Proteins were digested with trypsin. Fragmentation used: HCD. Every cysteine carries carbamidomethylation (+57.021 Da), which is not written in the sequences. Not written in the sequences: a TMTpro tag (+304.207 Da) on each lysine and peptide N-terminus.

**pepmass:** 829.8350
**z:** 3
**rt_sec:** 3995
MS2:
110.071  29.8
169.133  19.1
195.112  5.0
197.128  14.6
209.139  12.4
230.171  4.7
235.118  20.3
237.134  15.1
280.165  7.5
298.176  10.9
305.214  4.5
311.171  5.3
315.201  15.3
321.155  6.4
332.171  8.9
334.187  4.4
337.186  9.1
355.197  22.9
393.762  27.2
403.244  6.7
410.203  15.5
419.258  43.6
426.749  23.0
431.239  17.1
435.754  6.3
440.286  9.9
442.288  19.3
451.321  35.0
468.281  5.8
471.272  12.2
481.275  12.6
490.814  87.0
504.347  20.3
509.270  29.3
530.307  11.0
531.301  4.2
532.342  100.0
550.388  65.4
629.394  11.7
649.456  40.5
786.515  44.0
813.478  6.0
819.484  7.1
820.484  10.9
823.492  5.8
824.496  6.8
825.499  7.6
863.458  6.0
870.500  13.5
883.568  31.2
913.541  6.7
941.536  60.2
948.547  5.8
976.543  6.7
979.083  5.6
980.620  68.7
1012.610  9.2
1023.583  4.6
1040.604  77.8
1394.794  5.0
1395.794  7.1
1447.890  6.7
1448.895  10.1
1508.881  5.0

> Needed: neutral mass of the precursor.
The neutral mass is 2486.483 Da, from (m/z − 1.00728) × 3.

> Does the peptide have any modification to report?
No, there is none to report.

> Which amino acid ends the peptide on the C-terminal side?
Lysine, K.

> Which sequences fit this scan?
NLPPSGAVPVTGIPPHVVK, probability 0.99

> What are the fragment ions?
{"110.071": "imm(H)", "169.133": "int(VP-28)", "195.112": "int(PP)", "197.128": "int(VP)", "209.139": "int(HV-28)", "235.118": "int(PH)", "237.134": "int(HV)", "280.165": "int(PVT-18)", "298.176": "int(PVT)", "305.214": "tag ion", "332.171": "int(PPH)", "334.187": "int(PHV)", "355.197": "int(PVTG)", "393.762": "y(4)^2", "410.203": "int(PPSGA)", "419.258": "b(1)", "431.239": "int(PPHV)", "442.288": "y(5)^2", "451.321": "y(1)", "468.281": "int(PVTGI)", "490.814": "y(6)^2", "504.347": "a(2)", "509.270": "int(PPSGAV)", "530.307": "int(PPHVV)", "532.342": "b(2)", "550.388": "y(2)", "629.394": "b(3)", "649.456": "y(3)", "786.515": "y(4)", "813.478": "b(5)", "870.500": "b(6)", "883.568": "y(5)", "913.541": "a(7)", "941.536": "b(7)", "980.620": "y(6)", "1012.610": "a(8)", "1023.583": "b(8)-17", "1040.604": "b(8)", "1394.794": "b(12)", "1395.794": "b(12) iso1", "1447.890": "y(11)", "1448.895": "y(11) iso1"}

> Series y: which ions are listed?
y1, y2, y3, y4, y5, y6 and y11.

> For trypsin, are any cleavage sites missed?
No missed sites.

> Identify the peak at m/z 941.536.
Peak at m/z 941.536, assigned b(7): the first 7 residues (NLPPSGA), charge 1+.

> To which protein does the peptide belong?
Ras GTPase-activating protein-binding protein 1 (G3BP1, Q13283), residues 258 to 276.